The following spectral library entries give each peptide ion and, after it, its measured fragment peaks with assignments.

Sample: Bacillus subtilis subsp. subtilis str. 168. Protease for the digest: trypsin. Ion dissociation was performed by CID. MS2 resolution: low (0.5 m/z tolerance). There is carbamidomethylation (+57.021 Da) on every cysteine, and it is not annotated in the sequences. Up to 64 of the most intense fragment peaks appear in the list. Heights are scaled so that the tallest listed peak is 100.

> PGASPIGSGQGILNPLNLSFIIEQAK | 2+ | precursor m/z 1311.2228
add_peak(475.25, 14) y(4)+
add_peak(588.37, 16) y(5)+
add_peak(701.47, 10) y(6)+
add_peak(823.44, 8)
add_peak(834.64, 8)
add_peak(844.19, 13)
add_peak(848.50, 19) y(7)+
add_peak(852.55, 8) b(10)+
add_peak(935.63, 31) y(8)+
add_peak(936.70, 15) y(8)+ isotope
add_peak(937.62, 17)
add_peak(994.61, 8) a(12)+
add_peak(1004.58, 12) b(12)-H2O+
add_peak(1022.58, 21) b(12)+
add_peak(1023.63, 8) b(12)+ isotope
add_peak(1024.68, 12)
add_peak(1048.60, 16) y(9)+
add_peak(1049.54, 8) y(9)+ isotope
add_peak(1118.73, 8) b(13)-NH3+
add_peak(1135.63, 39) b(13)+
add_peak(1136.66, 16) b(13)+ isotope
add_peak(1146.80, 11)
add_peak(1149.70, 10)
add_peak(1155.49, 46) y(22)++
add_peak(1156.38, 12)
add_peak(1162.80, 35) y(10)+
add_peak(1163.73, 13) y(10)+ isotope
add_peak(1188.28, 9)
add_peak(1198.94, 19) y(23)++
add_peak(1214.72, 10)
add_peak(1229.46, 13)
add_peak(1231.68, 14) b(14)-H2O+
add_peak(1232.64, 15) b(14)-NH3+
add_peak(1238.43, 18)
add_peak(1249.71, 64) b(14)+
add_peak(1250.67, 30) b(14)+ isotope
add_peak(1251.92, 13)
add_peak(1279.76, 11)
add_peak(1293.02, 8)
add_peak(1293.88, 31)
add_peak(1372.85, 100) y(12)+
add_peak(1373.89, 52) y(12)+ isotope
add_peak(1374.87, 18)
add_peak(1442.92, 9)
add_peak(1459.94, 14) b(16)+
add_peak(1486.86, 59) y(13)+
add_peak(1487.94, 32) y(13)+ isotope
add_peak(1532.58, 8)
add_peak(1573.66, 20)
add_peak(1575.00, 8)
add_peak(1599.95, 40) y(14)+
add_peak(1601.02, 21) y(14)+ isotope
add_peak(1601.94, 15)
add_peak(1669.98, 9) b(18)-NH3+
add_peak(1686.94, 9) b(18)+
add_peak(1687.91, 17)
add_peak(1688.91, 8)
add_peak(1713.08, 9) y(15)+
add_peak(1766.94, 10)
add_peak(1770.09, 24) y(16)+
add_peak(1771.20, 23) y(16)+ isotope
add_peak(1775.03, 8)
add_peak(1955.21, 12) y(18)+
add_peak(1956.09, 17) y(18)+ isotope
Est. probability: 0.99

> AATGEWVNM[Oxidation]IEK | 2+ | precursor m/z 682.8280
add_peak(276.16, 5) y(2)+
add_peak(344.15, 6)
add_peak(389.14, 6) y(3)+
add_peak(412.16, 9) b(5)-H2O+
add_peak(430.16, 7) b(5)+
add_peak(460.29, 7)
add_peak(472.28, 15)
add_peak(473.28, 7)
add_peak(508.35, 5)
add_peak(536.31, 10) y(4)+
add_peak(551.33, 7)
add_peak(553.28, 6)
add_peak(554.41, 7)
add_peak(555.28, 6)
add_peak(559.42, 6)
add_peak(568.28, 7)
add_peak(570.29, 11)
add_peak(580.34, 6)
add_peak(598.24, 17) b(6)-H2O+
add_peak(602.76, 9) y(10)-H2O++
add_peak(603.44, 9)
add_peak(611.68, 38) y(10)++
add_peak(612.33, 21)
add_peak(616.27, 13) b(6)+
add_peak(617.18, 16)
add_peak(618.34, 5)
add_peak(621.33, 19)
add_peak(622.28, 5)
add_peak(626.23, 5)
add_peak(630.44, 19)
add_peak(638.61, 9)
add_peak(639.36, 9)
add_peak(641.93, 8)
add_peak(646.29, 5)
add_peak(647.18, 5)
add_peak(647.92, 14)
add_peak(650.38, 54) y(5)+
add_peak(651.52, 22) y(5)+ isotope
add_peak(652.71, 8)
add_peak(655.37, 12)
add_peak(658.48, 7)
add_peak(660.53, 9)
add_peak(661.41, 7)
add_peak(664.49, 22)
add_peak(665.41, 53)
add_peak(666.44, 16)
add_peak(670.83, 8)
add_peak(673.96, 100) parent-H2O++
add_peak(697.34, 12) b(7)-H2O+
add_peak(698.53, 5) b(7)-H2O+ isotope
add_peak(715.33, 15) b(7)+
add_peak(749.37, 33) y(6)+
add_peak(750.45, 11) y(6)+ isotope
add_peak(931.21, 6)
add_peak(935.48, 39) y(7)+
add_peak(936.51, 20) y(7)+ isotope
add_peak(958.35, 7) b(9)-H2O+
add_peak(1073.60, 20)
add_peak(1074.55, 10)
add_peak(1093.55, 6)
add_peak(1121.66, 11) y(9)+
add_peak(1122.65, 6) y(9)+ isotope
add_peak(1218.59, 10) b(11)+
add_peak(1219.52, 5) b(11)+ isotope
Est. probability: 0.99

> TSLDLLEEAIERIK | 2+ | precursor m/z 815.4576
add_peak(416.28, 16) y(3)+
add_peak(417.24, 22) b(4)+
add_peak(512.38, 14) b(5)-H2O+
add_peak(530.43, 13) b(5)+
add_peak(545.38, 34) y(4)+
add_peak(607.51, 51) y(10)++
add_peak(625.48, 15) b(6)-H2O+
add_peak(643.42, 14) b(6)+
add_peak(656.91, 22)
add_peak(657.62, 52)
add_peak(658.51, 45) y(5)+
add_peak(664.86, 28) y(11)++
add_peak(700.83, 64)
add_peak(701.49, 31)
add_peak(721.67, 51) y(12)++
add_peak(728.53, 15)
add_peak(729.50, 55) y(6)+
add_peak(730.49, 34) y(6)+ isotope
add_peak(762.60, 15)
add_peak(764.78, 19)
add_peak(765.87, 18)
add_peak(779.03, 20)
add_peak(780.15, 20)
add_peak(781.29, 15)
add_peak(787.57, 16)
add_peak(793.77, 30)
add_peak(796.61, 17)
add_peak(797.61, 33)
add_peak(800.76, 16)
add_peak(802.75, 19)
add_peak(805.80, 26)
add_peak(806.80, 27) parent-H2O++
add_peak(840.66, 14)
add_peak(841.50, 24) y(7)-NH3+
add_peak(858.56, 61) y(7)+
add_peak(859.55, 26) y(7)+ isotope
add_peak(874.63, 16)
add_peak(891.41, 49)
add_peak(932.64, 17)
add_peak(933.80, 14)
add_peak(941.02, 14)
add_peak(954.81, 19)
add_peak(969.57, 25) y(8)-H2O+
add_peak(970.75, 13) y(8)-H2O+ isotope
add_peak(972.67, 20) b(9)+
add_peak(987.53, 100) y(8)+
add_peak(988.60, 44) y(8)+ isotope
add_peak(995.35, 15)
add_peak(1016.40, 13)
add_peak(1017.41, 14)
add_peak(1030.04, 16)
add_peak(1030.84, 15)
add_peak(1032.63, 33)
add_peak(1100.70, 84) y(9)+
add_peak(1101.65, 35) y(9)+ isotope
add_peak(1102.46, 18)
add_peak(1213.92, 24)
add_peak(1312.98, 22)
add_peak(1313.95, 40)
add_peak(1314.95, 23)
add_peak(1328.94, 16)
add_peak(1370.93, 25)
add_peak(1401.01, 35)
add_peak(1483.90, 19) b(13)+
Est. probability: 0.99